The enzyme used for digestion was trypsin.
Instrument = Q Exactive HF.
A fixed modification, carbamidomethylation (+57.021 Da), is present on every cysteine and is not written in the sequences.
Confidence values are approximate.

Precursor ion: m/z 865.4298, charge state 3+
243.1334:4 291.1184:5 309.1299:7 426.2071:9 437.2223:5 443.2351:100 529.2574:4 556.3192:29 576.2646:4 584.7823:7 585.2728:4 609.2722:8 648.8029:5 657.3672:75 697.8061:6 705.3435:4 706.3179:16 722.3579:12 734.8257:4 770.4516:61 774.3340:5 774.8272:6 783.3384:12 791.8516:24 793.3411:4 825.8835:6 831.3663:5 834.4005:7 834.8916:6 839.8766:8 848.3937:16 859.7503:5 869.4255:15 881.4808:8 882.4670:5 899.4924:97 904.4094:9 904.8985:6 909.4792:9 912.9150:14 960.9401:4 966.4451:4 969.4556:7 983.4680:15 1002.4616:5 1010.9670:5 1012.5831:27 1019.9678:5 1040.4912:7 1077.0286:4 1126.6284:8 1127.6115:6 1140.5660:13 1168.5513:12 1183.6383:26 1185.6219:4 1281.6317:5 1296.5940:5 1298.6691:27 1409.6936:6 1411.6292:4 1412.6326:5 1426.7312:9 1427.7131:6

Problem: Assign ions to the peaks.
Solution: y4 = 443.24 | y5 +L = 556.32 | y6 +T = 657.37 | y7 +I = 770.45 | y8 +E = 899.49 | y9 +I = 1012.58 | y10 +N = 1126.63 | y11 +G = 1183.64 | y12 +D = 1298.67 | y13 +Q = 1426.73 | b3 +GNH = 309.13 | b4 +K = 437.22 | b6 +GD = 609.27 | b7 +L = 722.36 | b8 +F = 869.43 | b9 +N = 983.47 | b10 +G = 1040.49 | b11 +Q = 1168.55 | b11 2+ = 584.78 | b12 +Q = 1296.59 | b12 2+ = 648.80 | b13 +D = 1411.63 | b13 2+ = 706.32 | b14 2+ +G = 734.83 | b15 2+ +N = 791.85 | b16 2+ +I = 848.39 | b17 2+ +E = 912.92 | b18 2+ +I = 969.46 | y4-NH3 = 426.21 | y8-H2O = 881.48 | y8-NH3 = 882.47 | y12-NH3 = 1281.63 | y13-NH3 = 1409.69 | b3-H2O = 291.12 | b9-NH3 = 966.45 | b11-NH3 2+ = 576.26 | b13-NH3 2+ = 697.81 | b15-NH3 2+ = 783.34 | b16-NH3 2+ = 839.88 | b17-NH3 2+ = 904.41 | b18-NH3 2+ = 960.94 | b19-H2O 2+ = 1010.97 | parent-NH3 3+ = 859.75 | int(IE) = 243.13 | b13 isotope = 1412.63

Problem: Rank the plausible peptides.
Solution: GNHKGDLFNGQQDGNIEITLPNGR
Confidence in the match: 0.99

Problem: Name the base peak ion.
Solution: The peak at m/z 443.2351 is the ion y4, which here means the last 4 residues (PNGR), charge 1+.

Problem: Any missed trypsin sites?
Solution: 1 in total, after K4.

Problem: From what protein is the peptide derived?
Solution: Apolipophorins (100120378, A0A7M7G5E8), residues 1527 to 1550.

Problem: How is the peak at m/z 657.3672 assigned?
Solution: m/z 657.3672 is y6: the last 6 residues (TLPNGR), charge 1+.